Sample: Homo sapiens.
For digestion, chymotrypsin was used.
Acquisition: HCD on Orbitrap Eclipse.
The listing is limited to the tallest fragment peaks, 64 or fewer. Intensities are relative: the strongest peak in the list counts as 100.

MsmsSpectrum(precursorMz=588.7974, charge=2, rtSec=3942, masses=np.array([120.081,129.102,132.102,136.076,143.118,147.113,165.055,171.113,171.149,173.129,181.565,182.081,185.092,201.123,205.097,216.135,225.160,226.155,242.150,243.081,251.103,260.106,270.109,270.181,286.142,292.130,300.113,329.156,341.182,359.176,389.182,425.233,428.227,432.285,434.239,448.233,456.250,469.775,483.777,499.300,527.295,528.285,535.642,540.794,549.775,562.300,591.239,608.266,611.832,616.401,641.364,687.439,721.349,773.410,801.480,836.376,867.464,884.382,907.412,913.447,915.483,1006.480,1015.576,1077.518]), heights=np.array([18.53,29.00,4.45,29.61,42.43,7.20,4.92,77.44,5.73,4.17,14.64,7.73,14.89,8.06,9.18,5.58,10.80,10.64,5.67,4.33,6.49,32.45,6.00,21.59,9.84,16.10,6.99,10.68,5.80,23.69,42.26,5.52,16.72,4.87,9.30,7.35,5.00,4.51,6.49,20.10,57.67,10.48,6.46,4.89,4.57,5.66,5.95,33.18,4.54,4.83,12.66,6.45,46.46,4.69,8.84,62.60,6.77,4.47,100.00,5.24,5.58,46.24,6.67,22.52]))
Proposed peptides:
#1 VAVADIC[+57.0215]RC[+57.0215]L, probability 99%
Modifications: carbamidomethylation on C7 and carbamidomethylation on C9 | Elemental formula: C48H85N15O15S2 | Share of listed intensity explained: 48% | Cleavages seen: 9 of 9 | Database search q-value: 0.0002 | Measured neutral mass: 1175.580 Da
Labelled peaks: {"y(1)": 132.102, "y(2)": 292.130, "y(3)": 448.233, "y(4)": 608.266, "y(5)": 721.349, "y(6)": 836.376, "y(7)": 907.412, "y(8)": 1006.480, "y(9)": 1077.518, "b(2)": 171.113, "b(3)": 270.181, "b(5)": 456.250, "y(4)-NH3": 591.239, "a(2)": 143.118, "internal AVA": 242.150, "internal VAD": 286.142}